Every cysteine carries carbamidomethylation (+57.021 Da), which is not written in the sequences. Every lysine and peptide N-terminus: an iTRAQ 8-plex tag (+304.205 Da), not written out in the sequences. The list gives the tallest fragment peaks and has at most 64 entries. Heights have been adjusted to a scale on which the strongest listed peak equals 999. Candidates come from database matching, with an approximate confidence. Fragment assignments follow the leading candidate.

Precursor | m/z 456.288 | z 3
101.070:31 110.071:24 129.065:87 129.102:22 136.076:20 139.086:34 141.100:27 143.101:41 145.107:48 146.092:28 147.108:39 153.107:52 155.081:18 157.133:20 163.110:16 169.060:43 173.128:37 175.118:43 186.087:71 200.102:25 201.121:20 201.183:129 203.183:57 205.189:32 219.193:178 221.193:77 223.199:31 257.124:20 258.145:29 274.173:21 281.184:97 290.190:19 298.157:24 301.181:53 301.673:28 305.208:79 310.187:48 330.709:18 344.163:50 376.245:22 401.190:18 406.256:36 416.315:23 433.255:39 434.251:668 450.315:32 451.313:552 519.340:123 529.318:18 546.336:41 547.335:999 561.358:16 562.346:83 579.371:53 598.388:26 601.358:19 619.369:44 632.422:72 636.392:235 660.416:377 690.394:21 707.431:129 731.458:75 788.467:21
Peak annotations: [(547.335, "b2"), (434.251, "b1"), (451.313, "y1"), (660.416, "b3"), (636.392, "y3"), (707.431, "y4"), (519.340, "a2"), (129.065, "AG internal"), (562.346, "y2-NH3"), (305.208, "whole tag"), (731.458, "b4"), (632.422, "a3"), (186.087, "GQ internal"), (579.371, "y2"), (310.187, "y3-NH3++"), (619.369, "y3-NH3"), (406.256, "a1"), (101.070, "Imm-Q"), (274.173, "y5+++"), (788.467, "b5"), (690.394, "y4-NH3"), (257.124, "AGQ internal"), (290.190, "y2++"), (529.318, "b2-H2O"), (561.358, "y2-H2O")]
Sequence: ELLAGQK (almost certain)
Share of listed intensity explained: 71%; Bonds covered: 6 of 6; Source protein: Uncharacterized protein (PTTT1_LOCUS27244, A0A8J9X4R9); Residues: 26-32; Organism: Phaeodactylum tricornutum; Precursor neutral mass: 1365.842 Da

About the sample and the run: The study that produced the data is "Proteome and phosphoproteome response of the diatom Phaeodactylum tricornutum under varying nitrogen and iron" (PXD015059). The sample was taken from Phaeodactylum tricornutum. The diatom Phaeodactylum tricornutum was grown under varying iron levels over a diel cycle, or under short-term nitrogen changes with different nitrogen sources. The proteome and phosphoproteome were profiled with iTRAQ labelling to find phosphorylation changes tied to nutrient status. Experimental condition: material: cells. Protease: trypsin. Instrument for these spectra: LTQ Orbitrap Velos.